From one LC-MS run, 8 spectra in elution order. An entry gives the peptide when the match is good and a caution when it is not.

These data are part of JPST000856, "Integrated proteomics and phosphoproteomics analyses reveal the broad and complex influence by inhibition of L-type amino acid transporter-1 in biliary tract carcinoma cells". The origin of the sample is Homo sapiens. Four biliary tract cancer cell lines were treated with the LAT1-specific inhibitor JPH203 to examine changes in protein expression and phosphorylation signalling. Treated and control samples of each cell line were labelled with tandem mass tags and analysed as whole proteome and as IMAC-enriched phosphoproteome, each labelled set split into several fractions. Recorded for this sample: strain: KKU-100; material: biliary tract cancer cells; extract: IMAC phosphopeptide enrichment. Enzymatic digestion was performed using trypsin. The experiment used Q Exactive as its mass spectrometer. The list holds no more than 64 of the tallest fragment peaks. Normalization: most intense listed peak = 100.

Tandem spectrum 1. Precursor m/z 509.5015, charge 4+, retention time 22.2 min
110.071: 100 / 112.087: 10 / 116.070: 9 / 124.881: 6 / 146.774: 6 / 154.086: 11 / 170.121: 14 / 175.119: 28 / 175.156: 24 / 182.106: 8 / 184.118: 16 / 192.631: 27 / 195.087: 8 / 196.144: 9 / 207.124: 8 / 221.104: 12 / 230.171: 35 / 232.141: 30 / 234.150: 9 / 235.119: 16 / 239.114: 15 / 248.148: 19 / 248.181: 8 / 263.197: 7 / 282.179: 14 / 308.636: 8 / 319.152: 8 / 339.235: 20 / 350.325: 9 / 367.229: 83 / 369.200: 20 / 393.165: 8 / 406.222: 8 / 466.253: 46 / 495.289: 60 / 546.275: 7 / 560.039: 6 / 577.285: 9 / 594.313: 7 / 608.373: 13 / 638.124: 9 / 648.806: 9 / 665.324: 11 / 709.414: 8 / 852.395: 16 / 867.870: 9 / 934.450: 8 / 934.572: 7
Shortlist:
1. [TMT6plex]-HQITHT[Phospho]REEQPHGR, 0.90
2. [TMT6plex]-HQIT[Phospho]HTREEQPHGR, 0.10
Elemental formula: C79[13C]4H133N29[15N]O28P
Intensity explained: 71%
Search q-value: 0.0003
From protein: Zinc finger protein 8 (ZNF8, P17098)
Order not fixed by the main ion series: H5-R7
What each peak is (first sequence): 175.119 (y(1)); 232.141 (y(2)); 369.200 (y(3)); 466.253 (y(4)); 594.313 (y(5)); 852.395 (y(7)); 367.229 (b(1)); 184.118 (b(1)++); 495.289 (b(2)); 248.148 (b(2)++); 608.373 (b(3)); 709.414 (b(4)); 577.285 (y(5)-NH3); 546.275 (y(9)-H3PO4++); 665.324 (y(11)-H3PO4++); 339.235 (a(1)); 195.087 (internal-HG); 207.124 (internal-PH-CO); 221.104 (internal-TH-H2O); 235.119 (internal-PH); 239.114 (internal-TH); 110.071 (H immonium); 112.087 (R-NH3 immonium); 230.171 (intact tag)

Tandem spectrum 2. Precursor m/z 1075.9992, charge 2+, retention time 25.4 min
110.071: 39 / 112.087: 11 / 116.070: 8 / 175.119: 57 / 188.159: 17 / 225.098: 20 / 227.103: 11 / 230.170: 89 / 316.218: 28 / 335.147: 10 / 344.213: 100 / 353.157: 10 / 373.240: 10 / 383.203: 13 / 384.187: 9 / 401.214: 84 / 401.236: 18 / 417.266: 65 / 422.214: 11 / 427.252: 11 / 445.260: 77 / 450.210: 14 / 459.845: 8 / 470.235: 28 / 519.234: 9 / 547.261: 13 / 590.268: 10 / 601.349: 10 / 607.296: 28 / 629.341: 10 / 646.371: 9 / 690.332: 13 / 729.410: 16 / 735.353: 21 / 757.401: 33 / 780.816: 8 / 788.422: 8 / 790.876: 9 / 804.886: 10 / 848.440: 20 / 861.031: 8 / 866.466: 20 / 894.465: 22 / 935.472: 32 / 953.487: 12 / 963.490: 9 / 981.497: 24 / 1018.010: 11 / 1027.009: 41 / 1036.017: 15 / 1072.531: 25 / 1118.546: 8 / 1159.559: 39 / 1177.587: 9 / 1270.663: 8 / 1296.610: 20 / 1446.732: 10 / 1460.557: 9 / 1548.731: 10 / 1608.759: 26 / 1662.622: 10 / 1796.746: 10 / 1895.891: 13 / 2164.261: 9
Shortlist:
1. [TMT6plex]-NTPSQHSHSIQHS[Phospho]PER, 0.99
Elemental formula: C83[13C]4H137N29[15N]O32P
Intensity explained: 80%
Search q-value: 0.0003
From protein: Bcl-2-associated transcription factor 1 (BCLAF1, Q9NYF8)
Order not fixed by the main ion series: P3-S4, S9-Q11, H12-S13, P14-E15
What each peak is: 175.119 (y(1)); 401.214 (y(3)); 344.213 (b(1)); 445.260 (b(2)); 629.341 (b(4)); 757.401 (b(5)); 894.465 (b(6)); 981.497 (b(7)); 1118.546 (b(8)); 1446.732 (b(11)); 383.203 (y(3)-H2O); 384.187 (y(3)-NH3); 470.235 (y(4)-H3PO4); 607.296 (y(5)-H3PO4); 735.353 (y(6)-H3PO4); 848.440 (y(7)-H3PO4); 935.472 (y(8)-H3PO4); 1072.531 (y(9)-H3PO4); 1159.559 (y(10)-H3PO4); 1296.610 (y(11)-H3PO4); 1608.759 (y(14)-H3PO4); 804.886 (y(14)-H3PO4++); 427.252 (b(2)-H2O); 963.490 (b(7)-H2O); 316.218 (a(1)); 417.266 (a(2)); 601.349 (a(4)); 729.410 (a(5)); 866.466 (a(6)); 1027.009 (p-H3PO4++); 225.098 (internal-HS); 227.103 (internal-PE); 335.147 (internal-SQH-H2O); 353.157 (internal-SQH); 450.210 (internal-PSQH); 110.071 (H immonium); 112.087 (R-NH3 immonium); 230.170 (intact tag)

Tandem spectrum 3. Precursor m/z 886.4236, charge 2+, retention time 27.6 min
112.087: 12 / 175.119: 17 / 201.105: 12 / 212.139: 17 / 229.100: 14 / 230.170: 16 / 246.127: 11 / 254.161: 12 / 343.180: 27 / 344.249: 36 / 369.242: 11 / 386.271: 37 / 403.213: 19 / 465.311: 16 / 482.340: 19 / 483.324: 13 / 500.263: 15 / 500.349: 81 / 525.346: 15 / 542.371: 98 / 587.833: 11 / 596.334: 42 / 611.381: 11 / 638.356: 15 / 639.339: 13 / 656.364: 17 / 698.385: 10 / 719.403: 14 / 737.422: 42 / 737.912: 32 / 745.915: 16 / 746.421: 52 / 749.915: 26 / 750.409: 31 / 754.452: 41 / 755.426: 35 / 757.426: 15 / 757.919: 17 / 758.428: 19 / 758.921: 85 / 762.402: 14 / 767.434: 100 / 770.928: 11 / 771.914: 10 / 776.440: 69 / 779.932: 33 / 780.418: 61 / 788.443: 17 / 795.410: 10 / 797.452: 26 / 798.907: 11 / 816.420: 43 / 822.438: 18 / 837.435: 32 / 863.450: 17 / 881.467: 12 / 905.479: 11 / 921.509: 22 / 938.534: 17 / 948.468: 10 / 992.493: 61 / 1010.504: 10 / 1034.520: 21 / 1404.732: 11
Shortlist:
1. [TMT6plex]-RRET[Phospho]PS[Phospho]PRPMR, 0.99
Elemental formula: C64[13C]4H121N24[15N]O24P2S
Intensity explained: 20%
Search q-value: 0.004
From protein: Serine/arginine repetitive matrix protein 2 (SRRM2, Q9UQ35)
Order not fixed by the main ion series: E3-S6, P7-R8, P9-M10
What each peak is: 175.119 (y(1)); 403.213 (y(3)); 656.364 (y(5)); 386.271 (b(1)); 542.371 (b(2)); 639.339 (y(5)-NH3); 822.438 (y(7)-H3PO4); 525.346 (b(2)-NH3); 754.452 (b(4)-H3PO4); 837.435 (p-H3PO4++); 112.087 (R-NH3 immonium); 230.170 (intact tag)

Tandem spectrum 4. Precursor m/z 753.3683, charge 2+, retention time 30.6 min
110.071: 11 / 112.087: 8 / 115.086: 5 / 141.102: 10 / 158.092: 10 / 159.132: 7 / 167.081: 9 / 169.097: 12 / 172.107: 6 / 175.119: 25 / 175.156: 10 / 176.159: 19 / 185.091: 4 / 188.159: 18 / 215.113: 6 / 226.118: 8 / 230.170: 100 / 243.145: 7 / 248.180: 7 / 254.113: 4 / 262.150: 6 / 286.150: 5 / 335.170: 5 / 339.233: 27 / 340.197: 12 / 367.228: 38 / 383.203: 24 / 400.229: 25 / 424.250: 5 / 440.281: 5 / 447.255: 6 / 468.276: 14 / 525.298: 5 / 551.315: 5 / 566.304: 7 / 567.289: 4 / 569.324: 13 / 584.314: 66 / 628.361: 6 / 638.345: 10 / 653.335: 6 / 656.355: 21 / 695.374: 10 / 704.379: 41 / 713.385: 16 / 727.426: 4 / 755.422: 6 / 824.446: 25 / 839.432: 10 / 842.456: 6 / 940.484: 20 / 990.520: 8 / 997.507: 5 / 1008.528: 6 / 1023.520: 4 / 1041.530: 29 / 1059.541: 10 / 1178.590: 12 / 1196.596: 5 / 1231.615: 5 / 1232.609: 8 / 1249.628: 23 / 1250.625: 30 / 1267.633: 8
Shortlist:
1. [TMT6plex]-HTTSVS[Phospho]PSPAGR, 0.90
2. [TMT6plex]-HTTSVSPS[Phospho]PAGR, 0.05
Elemental formula: C57[13C]4H102N18[15N]O23P
Intensity explained: 69%
From protein: Dedicator of cytokinesis protein 4 (DOCK4, Q8N1I0)
Order not fixed by the main ion series: P7-S8, P9-G11
What each peak is (first sequence): 175.119 (y(1)); 400.229 (y(4)); 584.314 (y(6)); 367.228 (b(1)); 468.276 (b(2)); 569.324 (b(3)); 656.355 (b(4)); 755.422 (b(5)); 158.092 (y(1)-NH3); 215.113 (y(2)-NH3); 286.150 (y(3)-NH3); 383.203 (y(4)-NH3); 566.304 (y(6)-H2O); 567.289 (y(6)-NH3); 653.335 (y(7)-H3PO4); 839.432 (y(9)-H3PO4); 940.484 (y(10)-H3PO4); 1041.530 (y(11)-H3PO4); 551.315 (b(3)-H2O); 638.345 (b(4)-H2O); 824.446 (b(6)-H3PO4); 1008.528 (b(8)-H3PO4); 339.233 (a(1)); 440.281 (a(2)); 628.361 (a(4)); 727.426 (a(5)); 704.379 (p-H3PO4++); 141.102 (internal-PA-CO); 167.081 (internal-PS-H2O); 169.097 (internal-PA); 185.091 (internal-PS); 226.118 (internal-PAG); 110.071 (H immonium); 112.087 (R-NH3 immonium); 230.170 (intact tag)

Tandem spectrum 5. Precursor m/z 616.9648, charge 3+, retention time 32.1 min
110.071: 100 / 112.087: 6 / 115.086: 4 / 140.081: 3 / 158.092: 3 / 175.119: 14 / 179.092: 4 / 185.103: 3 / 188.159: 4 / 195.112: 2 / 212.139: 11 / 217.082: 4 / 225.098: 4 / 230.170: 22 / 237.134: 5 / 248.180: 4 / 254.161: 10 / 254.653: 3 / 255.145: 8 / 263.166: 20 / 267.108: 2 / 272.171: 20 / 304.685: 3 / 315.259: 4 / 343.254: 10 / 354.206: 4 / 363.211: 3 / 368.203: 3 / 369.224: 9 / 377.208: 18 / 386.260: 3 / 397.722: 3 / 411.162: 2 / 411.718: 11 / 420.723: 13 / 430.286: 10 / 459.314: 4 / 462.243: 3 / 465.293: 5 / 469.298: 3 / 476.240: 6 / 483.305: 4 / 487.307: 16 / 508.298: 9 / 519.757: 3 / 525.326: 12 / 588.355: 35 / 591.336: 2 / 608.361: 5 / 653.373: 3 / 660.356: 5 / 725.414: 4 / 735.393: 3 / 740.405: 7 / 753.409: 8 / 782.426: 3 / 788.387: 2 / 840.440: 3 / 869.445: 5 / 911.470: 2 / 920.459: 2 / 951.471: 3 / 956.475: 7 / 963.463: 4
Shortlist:
1. [TMT6plex]-LSGEHSESST[Phospho]PRPR, 0.95
Elemental formula: C70[13C]4H123N23[15N]O29P
Intensity explained: 72%
From protein: Pogo transposable element with ZNF domain (POGZ, Q7Z3K3)
Order not fixed by the main ion series: E4-H5, E7-T10, P11-R12
What each peak is: 175.119 (y(1)); 272.171 (y(2)); 525.326 (y(4)); 263.166 (y(4)++); 343.254 (b(1)); 430.286 (b(2)); 487.307 (b(3)); 753.409 (b(5)); 377.208 (b(5)++); 840.440 (b(6)); 420.723 (b(6)++); 158.092 (y(1)-NH3); 254.161 (y(2)-H2O); 255.145 (y(2)-NH3); 508.298 (y(4)-NH3); 254.653 (y(4)-NH3++); 608.361 (y(5)-H3PO4); 304.685 (y(5)-H3PO4++); 782.426 (y(7)-H3PO4); 911.470 (y(8)-H3PO4); 469.298 (b(3)-H2O); 735.393 (b(5)-H2O); 368.203 (b(5)-H2O++); 411.718 (b(6)-H2O++); 951.471 (b(7)-H2O); 476.240 (b(7)-H2O++); 519.757 (b(8)-H2O++); 315.259 (a(1)); 459.314 (a(3)); 725.414 (a(5)); 217.082 (internal-SE); 225.098 (internal-HS); 267.108 (internal-EH); 411.162 (internal-SGEH); 110.071 (H immonium); 112.087 (R-NH3 immonium); 230.170 (intact tag)

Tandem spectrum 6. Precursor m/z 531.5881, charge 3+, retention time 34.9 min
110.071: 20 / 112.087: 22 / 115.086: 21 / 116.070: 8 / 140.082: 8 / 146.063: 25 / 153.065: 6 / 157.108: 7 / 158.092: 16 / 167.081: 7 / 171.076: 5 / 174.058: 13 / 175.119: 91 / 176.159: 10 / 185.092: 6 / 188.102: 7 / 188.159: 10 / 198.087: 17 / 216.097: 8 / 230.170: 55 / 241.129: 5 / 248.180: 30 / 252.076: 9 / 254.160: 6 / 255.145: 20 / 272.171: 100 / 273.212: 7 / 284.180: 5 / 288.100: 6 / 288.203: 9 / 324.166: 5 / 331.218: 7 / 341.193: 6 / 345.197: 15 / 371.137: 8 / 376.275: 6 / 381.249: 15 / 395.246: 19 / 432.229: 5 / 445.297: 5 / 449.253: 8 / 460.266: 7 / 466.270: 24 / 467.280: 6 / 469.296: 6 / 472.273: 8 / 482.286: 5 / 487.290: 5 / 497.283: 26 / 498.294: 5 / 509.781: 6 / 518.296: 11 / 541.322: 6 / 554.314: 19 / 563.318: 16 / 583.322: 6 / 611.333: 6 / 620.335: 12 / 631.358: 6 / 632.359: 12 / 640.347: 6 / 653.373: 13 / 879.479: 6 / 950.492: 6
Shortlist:
1. [TMT6plex]-DSK[TMT6plex]PSS[Phospho]T[Phospho]PR, 0.70
2. [TMT6plex]-DSK[TMT6plex]PS[Phospho]ST[Phospho]PR, 0.25
From protein: Nucleophosmin (NPM1, P06748)
What each peak is (first sequence): 175.119 (y(1)); 272.171 (y(2)); 345.197 (b(1)); 432.229 (b(2)); 395.246 (b(3)++); 487.290 (b(5)++); 157.108 (y(1)-H2O); 158.092 (y(1)-NH3); 254.160 (y(2)-H2O); 255.145 (y(2)-NH3); 112.087 (R-NH3 immonium); 230.170 (intact tag)

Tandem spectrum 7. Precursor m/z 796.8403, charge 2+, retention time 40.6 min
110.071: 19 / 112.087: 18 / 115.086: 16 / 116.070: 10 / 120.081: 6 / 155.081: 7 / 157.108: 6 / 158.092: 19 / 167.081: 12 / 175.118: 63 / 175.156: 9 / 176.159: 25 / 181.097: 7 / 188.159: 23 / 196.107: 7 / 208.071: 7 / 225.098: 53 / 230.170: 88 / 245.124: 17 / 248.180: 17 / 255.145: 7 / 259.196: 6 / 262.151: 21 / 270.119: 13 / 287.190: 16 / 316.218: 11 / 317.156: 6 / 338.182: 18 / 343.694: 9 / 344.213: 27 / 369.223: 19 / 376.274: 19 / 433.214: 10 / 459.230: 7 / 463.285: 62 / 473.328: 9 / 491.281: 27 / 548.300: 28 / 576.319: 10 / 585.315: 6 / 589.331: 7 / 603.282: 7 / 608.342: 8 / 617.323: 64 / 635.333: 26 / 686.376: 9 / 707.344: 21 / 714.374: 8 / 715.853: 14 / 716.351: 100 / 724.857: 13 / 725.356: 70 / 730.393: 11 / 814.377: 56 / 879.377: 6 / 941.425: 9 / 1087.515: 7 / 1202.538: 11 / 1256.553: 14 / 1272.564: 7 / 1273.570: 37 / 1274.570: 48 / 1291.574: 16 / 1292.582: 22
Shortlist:
1. [TMT6plex]-GGFGSPGGGS[Phospho]GGM[Oxidation]SR, 0.75
2. [TMT6plex]-GGFGS[Phospho]PGGGSGGM[Oxidation]SR, 0.20
From protein: Transcription elongation factor SPT5 (SUPT5H, O00267)
What each peak is (first sequence): 175.118 (y(1)); 262.151 (y(2)); 287.190 (b(1)); 344.213 (b(2)); 491.281 (b(3)); 548.300 (b(4)); 635.333 (b(5)); 157.108 (y(1)-H2O); 158.092 (y(1)-NH3); 245.124 (y(2)-NH3); 459.230 (y(5)-CH4SO); 617.323 (b(5)-H2O); 714.374 (b(6)-H2O); 259.196 (a(1)); 316.218 (a(2)); 463.285 (a(3)); 112.087 (R-NH3 immonium); 120.081 (F immonium); 230.170 (intact tag)

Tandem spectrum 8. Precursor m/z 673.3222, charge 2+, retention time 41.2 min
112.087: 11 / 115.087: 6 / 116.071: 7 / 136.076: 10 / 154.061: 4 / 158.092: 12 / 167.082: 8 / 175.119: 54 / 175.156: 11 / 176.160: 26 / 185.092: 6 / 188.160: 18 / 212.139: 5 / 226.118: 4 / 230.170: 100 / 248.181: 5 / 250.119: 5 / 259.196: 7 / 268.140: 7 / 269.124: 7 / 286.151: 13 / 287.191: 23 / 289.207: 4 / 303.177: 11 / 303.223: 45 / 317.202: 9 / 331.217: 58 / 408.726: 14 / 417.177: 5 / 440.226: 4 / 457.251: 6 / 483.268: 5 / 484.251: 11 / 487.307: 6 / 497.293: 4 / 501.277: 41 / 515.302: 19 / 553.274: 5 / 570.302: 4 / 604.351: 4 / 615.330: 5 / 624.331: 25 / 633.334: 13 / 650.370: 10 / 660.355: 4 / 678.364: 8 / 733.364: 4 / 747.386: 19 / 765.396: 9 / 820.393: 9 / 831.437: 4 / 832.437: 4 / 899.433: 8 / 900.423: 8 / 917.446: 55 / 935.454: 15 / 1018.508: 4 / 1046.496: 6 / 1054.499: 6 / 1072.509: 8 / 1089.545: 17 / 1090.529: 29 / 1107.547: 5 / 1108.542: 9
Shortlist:
1. [TMT6plex]-TPSYS[Phospho]PTQR, 0.98
Elemental formula: C52[13C]4H90N14[15N]O21P
Intensity explained: 62%
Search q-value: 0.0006
From protein: Histone-lysine N-methyltransferase 2A (KMT2A, Q03164)
Order not fixed by the main ion series: P2-S3, P6-T7
What each peak is: 175.119 (y(1)); 303.177 (y(2)); 501.277 (y(4)); 331.217 (b(1)); 515.302 (b(3)); 678.364 (b(4)); 158.092 (y(1)-NH3); 286.151 (y(2)-NH3); 483.268 (y(4)-H2O); 484.251 (y(4)-NH3); 570.302 (y(5)-H3PO4); 733.364 (y(6)-H3PO4); 820.393 (y(7)-H3PO4); 917.446 (y(8)-H3PO4); 497.293 (b(3)-H2O); 660.355 (b(4)-H2O); 747.386 (b(5)-H3PO4); 303.223 (a(1)); 487.307 (a(3)); 650.370 (a(4)); 624.331 (p-H3PO4++); 167.082 (internal-PS-H2O); 185.092 (internal-PS); 112.087 (R-NH3 immonium); 136.076 (Y immonium); 230.170 (intact tag)